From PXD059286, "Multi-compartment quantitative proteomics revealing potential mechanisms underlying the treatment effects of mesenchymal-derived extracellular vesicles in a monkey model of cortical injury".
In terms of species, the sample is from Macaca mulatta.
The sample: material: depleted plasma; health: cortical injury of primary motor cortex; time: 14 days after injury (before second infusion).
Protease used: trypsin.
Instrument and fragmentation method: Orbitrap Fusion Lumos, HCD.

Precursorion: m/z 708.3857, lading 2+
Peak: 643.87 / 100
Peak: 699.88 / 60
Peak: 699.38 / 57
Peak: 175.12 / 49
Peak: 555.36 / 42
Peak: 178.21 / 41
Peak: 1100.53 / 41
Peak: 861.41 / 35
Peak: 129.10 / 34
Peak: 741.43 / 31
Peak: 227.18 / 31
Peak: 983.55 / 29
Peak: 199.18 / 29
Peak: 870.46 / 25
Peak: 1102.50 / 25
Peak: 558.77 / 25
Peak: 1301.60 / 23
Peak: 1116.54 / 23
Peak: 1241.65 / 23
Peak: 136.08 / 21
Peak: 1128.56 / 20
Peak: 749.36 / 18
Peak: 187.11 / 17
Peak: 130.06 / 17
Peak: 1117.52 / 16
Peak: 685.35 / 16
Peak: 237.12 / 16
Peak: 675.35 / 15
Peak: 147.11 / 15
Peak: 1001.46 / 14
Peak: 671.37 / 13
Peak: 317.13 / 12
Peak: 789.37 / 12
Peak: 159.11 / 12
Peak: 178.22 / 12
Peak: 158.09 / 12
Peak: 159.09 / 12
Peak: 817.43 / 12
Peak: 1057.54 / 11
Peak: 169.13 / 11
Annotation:
- y11++, 643.87
- p-NH3++, 699.88
- p-H2O++, 699.38
- y1, 175.12
- y5, 555.36
- b7, 861.41
- y7, 741.43
- y9, 983.55
- y8, 870.46
- b11, 1241.65
- b10, 1128.56
- b5, 675.35
- y1-NH3, 158.09
- b9, 1057.54
Match: EFRLEGEPVALR, very strong, 99%
Modifications: none
Theoretical neutral mass: 1414.7569 Da
Share of listed intensity explained: 50%
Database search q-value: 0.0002
Precursor neutral mass: 1414.757 Da
Residues the ladder does not order: F2-R3, G6-E7, P8-V9